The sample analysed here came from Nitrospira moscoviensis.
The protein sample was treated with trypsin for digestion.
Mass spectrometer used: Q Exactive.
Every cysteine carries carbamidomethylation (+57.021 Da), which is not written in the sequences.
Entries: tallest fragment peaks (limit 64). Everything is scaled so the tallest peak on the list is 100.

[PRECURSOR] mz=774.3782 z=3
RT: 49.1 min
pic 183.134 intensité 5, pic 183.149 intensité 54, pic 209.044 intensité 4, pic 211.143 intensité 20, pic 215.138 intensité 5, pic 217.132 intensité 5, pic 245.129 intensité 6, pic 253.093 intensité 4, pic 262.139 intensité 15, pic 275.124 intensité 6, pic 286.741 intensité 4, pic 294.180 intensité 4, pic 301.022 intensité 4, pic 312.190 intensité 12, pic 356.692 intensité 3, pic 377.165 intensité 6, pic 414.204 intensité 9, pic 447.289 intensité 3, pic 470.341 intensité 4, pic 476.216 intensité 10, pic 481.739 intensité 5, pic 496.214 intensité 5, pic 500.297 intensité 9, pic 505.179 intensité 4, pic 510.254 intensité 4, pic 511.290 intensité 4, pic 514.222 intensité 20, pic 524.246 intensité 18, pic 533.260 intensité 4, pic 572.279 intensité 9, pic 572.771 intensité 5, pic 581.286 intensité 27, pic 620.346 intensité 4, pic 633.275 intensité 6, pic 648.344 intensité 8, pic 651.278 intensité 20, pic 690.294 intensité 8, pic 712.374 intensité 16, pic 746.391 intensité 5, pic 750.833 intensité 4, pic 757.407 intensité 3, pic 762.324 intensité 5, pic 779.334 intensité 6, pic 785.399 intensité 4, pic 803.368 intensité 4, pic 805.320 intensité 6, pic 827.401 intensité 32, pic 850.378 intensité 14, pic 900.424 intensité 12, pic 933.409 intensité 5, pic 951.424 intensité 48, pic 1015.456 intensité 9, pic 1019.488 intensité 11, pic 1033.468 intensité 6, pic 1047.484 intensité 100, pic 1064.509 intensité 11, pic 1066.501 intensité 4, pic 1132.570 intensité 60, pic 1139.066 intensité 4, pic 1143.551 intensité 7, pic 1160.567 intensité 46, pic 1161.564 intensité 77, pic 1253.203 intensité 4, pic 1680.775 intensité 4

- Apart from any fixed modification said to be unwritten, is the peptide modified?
  No reportable modification.

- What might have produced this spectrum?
  PFVRPDDYGIPITAQHHDDK
Estimated confidence: 0.99
Runners-up: n/a

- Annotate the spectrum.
  1047.484	b9
1161.564	y10
1132.570	a10
183.149	int. IP-CO
951.424	y8
1160.567	b10
827.401	b7
581.286	y10++
651.278	y5
211.143	int. IP
514.222	y4
524.246	b9++
712.374	b6
262.139	y2
850.378	y7
312.190	int. PIT
1019.488	a9
1064.509	y9
476.216	y8++
572.279	b10-NH3++
500.297	b4
414.204	b7++
648.344	int. PITAQH
1143.551	b10-NH3
779.334	y6
275.124	int. HH
245.129	b2
633.275	y5-H2O
377.165	y3
933.409	y8-H2O
572.771	y10-NH3++
215.138	int. IT
217.132	a2
496.214	y4-H2O
294.180	int. PIT-H2O
505.179	int. HHDD
253.093	int. HD
356.692	b6++

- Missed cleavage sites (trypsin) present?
  It has none.

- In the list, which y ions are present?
  y2, y3, y4, y5, y6, y7, y8, y9 and y10.

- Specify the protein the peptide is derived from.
  Putative Nitrite oxidoreductase, alpha subunit (NITMOv2_4538, A0A0K2GJY5), residues 862 to 881.

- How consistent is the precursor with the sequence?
  Theoretical m/z 774.3818; mass error -4.7 ppm.